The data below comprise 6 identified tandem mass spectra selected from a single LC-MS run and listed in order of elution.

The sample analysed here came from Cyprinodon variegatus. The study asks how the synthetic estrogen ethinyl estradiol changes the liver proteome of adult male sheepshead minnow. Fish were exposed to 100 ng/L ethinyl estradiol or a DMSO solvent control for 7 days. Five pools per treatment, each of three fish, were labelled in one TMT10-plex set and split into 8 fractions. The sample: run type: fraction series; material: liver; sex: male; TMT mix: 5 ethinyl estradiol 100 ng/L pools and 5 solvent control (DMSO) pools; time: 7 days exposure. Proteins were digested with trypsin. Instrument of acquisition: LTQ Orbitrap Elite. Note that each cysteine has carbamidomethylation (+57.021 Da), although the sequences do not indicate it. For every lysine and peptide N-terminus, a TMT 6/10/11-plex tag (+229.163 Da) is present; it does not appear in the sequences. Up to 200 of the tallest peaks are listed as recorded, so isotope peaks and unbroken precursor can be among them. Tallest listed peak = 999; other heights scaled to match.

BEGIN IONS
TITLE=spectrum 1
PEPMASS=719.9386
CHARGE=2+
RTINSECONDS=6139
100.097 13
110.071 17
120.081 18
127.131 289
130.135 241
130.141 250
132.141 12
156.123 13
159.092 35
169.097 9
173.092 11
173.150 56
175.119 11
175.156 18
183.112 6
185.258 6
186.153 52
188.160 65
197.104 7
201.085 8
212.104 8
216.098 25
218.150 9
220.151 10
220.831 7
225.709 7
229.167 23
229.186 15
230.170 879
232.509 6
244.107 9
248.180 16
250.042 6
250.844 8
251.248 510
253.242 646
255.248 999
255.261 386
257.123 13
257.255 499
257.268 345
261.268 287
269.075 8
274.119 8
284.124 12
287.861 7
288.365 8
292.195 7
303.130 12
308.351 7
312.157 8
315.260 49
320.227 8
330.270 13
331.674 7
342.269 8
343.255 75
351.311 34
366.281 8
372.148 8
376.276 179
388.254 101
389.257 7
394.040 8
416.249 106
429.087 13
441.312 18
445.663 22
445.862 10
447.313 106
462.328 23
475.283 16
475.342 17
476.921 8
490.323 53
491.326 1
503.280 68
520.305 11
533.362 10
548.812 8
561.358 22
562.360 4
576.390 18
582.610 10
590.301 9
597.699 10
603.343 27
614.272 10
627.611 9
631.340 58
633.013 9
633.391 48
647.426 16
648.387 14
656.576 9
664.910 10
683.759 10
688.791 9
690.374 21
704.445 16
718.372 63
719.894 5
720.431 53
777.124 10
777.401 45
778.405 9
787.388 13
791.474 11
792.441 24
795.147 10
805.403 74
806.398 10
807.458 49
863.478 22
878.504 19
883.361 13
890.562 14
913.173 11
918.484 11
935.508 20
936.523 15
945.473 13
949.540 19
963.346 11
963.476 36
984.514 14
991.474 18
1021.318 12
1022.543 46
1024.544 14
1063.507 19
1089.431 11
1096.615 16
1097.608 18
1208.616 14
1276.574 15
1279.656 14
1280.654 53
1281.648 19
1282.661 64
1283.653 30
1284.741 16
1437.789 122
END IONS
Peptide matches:
1. LFASSGATVK - 0.90
Peak assignments: imm(F) = 120.081; reporter = 127.131; reporter = 130.135; reporter = 130.141; intact tag = 230.170; a1 = 315.260; b1 = 343.255; y1 = 376.276; a2 = 462.328; y8++ = 475.283; y2 = 475.342; b2 = 490.323; b2 13C = 491.326; a3 = 533.362; y9++ = 548.812; b3 = 561.358; b3 13C = 562.360; y3 = 576.390; y4 = 647.426; b4 = 648.387; y5 = 704.445; y6 = 791.474; b6 = 792.441; b7 = 863.478; y7 = 878.504; y8 = 949.540; y9 = 1096.615

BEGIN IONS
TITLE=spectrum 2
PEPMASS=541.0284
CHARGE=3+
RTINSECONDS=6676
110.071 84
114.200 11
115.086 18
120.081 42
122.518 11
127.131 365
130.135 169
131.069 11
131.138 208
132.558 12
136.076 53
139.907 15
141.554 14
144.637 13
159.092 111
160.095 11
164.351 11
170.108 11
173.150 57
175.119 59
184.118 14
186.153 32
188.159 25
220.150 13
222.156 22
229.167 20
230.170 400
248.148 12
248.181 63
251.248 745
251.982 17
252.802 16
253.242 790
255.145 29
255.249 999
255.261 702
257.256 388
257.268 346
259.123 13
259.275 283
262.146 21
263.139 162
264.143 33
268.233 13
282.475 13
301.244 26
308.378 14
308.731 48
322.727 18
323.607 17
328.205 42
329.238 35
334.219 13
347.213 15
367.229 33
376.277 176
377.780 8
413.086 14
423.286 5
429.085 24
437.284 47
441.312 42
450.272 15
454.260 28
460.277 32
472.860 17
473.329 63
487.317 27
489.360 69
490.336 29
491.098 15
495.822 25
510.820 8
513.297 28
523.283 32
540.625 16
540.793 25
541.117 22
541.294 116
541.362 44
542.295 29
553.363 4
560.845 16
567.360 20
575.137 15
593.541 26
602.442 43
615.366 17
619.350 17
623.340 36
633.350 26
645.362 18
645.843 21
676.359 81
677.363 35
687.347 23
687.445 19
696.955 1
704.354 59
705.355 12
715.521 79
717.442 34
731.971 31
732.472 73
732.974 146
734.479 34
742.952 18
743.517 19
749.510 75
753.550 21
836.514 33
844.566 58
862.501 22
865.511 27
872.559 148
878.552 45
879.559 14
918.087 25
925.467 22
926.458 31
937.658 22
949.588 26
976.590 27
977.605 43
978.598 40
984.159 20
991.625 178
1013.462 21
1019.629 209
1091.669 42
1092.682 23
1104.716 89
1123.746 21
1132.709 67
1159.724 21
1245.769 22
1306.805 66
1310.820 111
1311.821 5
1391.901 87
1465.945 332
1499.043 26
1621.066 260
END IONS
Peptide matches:
1. GKVEFLLK - 0.90
Peak assignments: imm(F) = 120.081; reporter = 127.131; reporter = 130.135; reporter = 131.138; intact tag = 230.170; b2++ = 322.727; y1 = 376.277; y2 = 489.360; y3 = 602.442; a3 = 715.521; b3 = 743.517; y4 = 749.510; a4 = 844.566; b4 = 872.559; y5 = 878.552; y5 13C = 879.559; a5 = 991.625; b5 = 1019.629; a6 = 1104.716; b6 = 1132.709; p = 1621.066

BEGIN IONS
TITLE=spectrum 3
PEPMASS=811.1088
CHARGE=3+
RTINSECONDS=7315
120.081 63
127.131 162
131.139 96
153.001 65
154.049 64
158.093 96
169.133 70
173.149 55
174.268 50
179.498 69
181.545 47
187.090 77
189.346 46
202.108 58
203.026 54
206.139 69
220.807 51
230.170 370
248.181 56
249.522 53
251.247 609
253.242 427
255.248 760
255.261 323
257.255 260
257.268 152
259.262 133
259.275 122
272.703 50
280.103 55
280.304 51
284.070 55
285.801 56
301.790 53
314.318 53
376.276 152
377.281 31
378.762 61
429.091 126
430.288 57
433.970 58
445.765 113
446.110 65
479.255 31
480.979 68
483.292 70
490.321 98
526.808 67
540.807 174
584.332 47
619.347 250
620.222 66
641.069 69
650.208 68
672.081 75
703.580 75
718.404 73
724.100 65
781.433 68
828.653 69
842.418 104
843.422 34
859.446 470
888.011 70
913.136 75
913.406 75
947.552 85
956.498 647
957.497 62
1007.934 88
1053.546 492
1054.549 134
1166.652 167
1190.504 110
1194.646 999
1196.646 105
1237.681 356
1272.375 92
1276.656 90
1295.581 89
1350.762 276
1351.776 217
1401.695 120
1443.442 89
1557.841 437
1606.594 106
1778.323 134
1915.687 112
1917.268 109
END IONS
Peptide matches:
1. SRPYLFSNALPPPVVGCATR - 0.90
Peak assignments: imm(F) = 120.081; reporter = 127.131; reporter = 131.139; y1-NH3 = 158.093; intact tag = 230.170; b7++ = 540.807; y12++ = 619.347; y8-NH3 = 842.418; y8-NH3 13C = 843.422; y8 = 859.446; y9 = 956.498; y9 13C = 957.497; y10 = 1053.546; y10 13C = 1054.549; y11 = 1166.652; b8 = 1194.646; y12 = 1237.681

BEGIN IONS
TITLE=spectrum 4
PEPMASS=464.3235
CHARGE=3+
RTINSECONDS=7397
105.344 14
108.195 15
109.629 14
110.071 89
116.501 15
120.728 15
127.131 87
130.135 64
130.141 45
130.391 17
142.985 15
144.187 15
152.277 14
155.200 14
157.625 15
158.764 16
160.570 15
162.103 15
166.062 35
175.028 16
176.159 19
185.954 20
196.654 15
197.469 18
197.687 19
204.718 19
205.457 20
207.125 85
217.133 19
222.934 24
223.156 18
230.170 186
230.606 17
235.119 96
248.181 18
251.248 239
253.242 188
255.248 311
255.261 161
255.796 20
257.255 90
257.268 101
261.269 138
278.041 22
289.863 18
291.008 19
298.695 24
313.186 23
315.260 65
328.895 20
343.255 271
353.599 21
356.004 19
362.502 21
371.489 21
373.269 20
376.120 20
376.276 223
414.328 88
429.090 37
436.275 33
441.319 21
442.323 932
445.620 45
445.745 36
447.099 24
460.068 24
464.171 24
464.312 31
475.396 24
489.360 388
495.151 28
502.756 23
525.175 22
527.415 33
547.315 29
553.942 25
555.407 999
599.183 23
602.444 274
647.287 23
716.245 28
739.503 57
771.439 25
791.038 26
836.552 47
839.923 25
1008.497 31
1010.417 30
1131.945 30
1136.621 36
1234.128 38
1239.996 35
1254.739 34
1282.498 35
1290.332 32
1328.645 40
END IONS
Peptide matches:
1. LVIPHLLK - 0.99
Peak assignments: imm(H) = 110.071; reporter = 127.131; reporter = 130.135; reporter = 130.141; int. PH-CO = 207.125; intact tag = 230.170; int. PH = 235.119; a1 = 315.260; b1 = 343.255; y1 = 376.276; a2 = 414.328; b2 = 442.323; y2 = 489.360; a3 = 527.415; b3 = 555.407; y3 = 602.444; y4 = 739.503; y5 = 836.552

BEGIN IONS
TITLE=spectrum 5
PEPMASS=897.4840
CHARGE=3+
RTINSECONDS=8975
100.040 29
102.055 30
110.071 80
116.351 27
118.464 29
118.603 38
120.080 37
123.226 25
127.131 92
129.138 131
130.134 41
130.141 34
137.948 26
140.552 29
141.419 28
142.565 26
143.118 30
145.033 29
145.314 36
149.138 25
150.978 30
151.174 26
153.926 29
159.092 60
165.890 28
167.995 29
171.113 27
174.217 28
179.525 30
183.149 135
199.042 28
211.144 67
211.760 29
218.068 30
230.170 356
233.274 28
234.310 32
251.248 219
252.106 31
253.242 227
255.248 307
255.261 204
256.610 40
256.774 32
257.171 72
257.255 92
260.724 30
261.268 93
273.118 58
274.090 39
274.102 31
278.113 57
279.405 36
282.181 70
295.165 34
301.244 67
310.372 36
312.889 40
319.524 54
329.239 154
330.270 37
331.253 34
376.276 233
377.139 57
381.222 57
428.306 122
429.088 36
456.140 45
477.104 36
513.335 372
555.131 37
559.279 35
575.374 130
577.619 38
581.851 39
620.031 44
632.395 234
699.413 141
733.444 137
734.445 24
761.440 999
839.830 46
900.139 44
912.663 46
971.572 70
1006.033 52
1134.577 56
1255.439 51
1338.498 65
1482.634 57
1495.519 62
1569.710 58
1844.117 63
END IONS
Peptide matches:
1. VVFGEPIAAGLGTDGTNYWHK - 0.99
Peak assignments: imm(E) = 102.055; imm(H) = 110.071; imm(F) = 120.080; reporter = 127.131; reporter = 129.138; reporter = 130.134; reporter = 130.141; int. GL-CO = 143.118; imm(W) = 159.092; int. GL = 171.113; int. PI-CO = 183.149; int. PI = 211.144; intact tag = 230.170; y2++ = 257.171; int. GTN = 273.118; int. GTD = 274.102; int. NY = 278.113; int. PIA = 282.181; a1 = 301.244; b1 = 329.239; y1 = 376.276; b2 = 428.306; y2 = 513.335; y7-NH3++ = 559.279; b3 = 575.374; b4 = 632.395; y3 = 699.413; a5 = 733.444; a5 13C = 734.445; b5 = 761.440; b7 = 971.572; y7 = 1134.577

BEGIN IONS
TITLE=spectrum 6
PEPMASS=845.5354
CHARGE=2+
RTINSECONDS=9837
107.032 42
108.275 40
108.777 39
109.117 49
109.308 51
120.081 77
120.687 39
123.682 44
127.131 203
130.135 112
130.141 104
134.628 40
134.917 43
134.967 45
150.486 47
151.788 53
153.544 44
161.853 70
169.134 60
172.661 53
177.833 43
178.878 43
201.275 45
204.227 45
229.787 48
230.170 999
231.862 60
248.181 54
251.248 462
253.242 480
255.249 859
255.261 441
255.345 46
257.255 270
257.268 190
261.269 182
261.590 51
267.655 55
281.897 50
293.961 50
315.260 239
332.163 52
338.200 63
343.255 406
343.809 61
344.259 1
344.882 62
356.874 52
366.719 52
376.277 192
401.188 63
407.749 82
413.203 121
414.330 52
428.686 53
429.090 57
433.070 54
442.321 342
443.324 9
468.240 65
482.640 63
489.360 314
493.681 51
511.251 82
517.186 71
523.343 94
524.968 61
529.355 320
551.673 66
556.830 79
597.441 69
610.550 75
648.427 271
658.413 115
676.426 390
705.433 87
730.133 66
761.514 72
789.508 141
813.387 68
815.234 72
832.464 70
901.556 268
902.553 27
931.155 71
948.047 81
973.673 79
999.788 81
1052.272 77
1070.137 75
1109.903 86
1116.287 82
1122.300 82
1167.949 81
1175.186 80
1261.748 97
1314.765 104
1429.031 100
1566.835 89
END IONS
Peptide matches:
1. IVSFIPVTDLK - 0.99
Peak assignments: imm(F) = 120.081; reporter = 127.131; reporter = 130.135; reporter = 130.141; intact tag = 230.170; a1 = 315.260; b1 = 343.255; b1 13C = 344.259; y1 = 376.277; int. PVTD = 413.203; a2 = 414.330; b2 = 442.321; b2 13C = 443.324; y2 = 489.360; b3 = 529.355; a4 = 648.427; b4-H2O = 658.413; b4 = 676.426; y4 = 705.433; a5 = 761.514; b5 = 789.508; y6 = 901.556; y6 13C = 902.553